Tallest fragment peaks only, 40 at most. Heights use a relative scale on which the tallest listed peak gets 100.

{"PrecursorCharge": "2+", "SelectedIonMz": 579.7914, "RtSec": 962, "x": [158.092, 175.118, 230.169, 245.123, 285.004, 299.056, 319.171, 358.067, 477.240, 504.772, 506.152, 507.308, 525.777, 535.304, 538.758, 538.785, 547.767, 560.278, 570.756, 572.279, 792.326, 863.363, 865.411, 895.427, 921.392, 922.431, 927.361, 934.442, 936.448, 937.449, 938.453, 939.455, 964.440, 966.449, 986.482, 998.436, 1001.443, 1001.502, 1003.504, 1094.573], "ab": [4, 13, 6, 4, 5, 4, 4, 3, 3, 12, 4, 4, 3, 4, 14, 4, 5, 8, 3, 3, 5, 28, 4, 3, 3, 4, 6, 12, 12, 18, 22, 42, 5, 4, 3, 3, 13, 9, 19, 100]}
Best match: [TMTpro]-TEM[Oxidation]GTGSR (90%)
Modified residues: a TMTpro tag on the N-terminus and oxidation on M3
Formula: C39[13C]7H80N12[15N]2O18S
Calculated monoisotopic mass: 1157.5671 Da
Measured neutral mass: 1157.568 Da
Order not fixed by the main ion series: T1-E2, G4-T5, G6-S7
Assigned peaks: 175.12 y1, 560.28 y6-CH4SO, 966.45 b7-H2O, 507.31 a2, 535.30 b2, 158.09 y1-NH3, 319.17 y3, 245.12 y2-NH3, 477.24 y5

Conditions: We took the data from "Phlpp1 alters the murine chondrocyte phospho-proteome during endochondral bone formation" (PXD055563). Biological source: Mus musculus. The protein sample was treated with trypsin for digestion. The spectra were recorded on Orbitrap Fusion Lumos.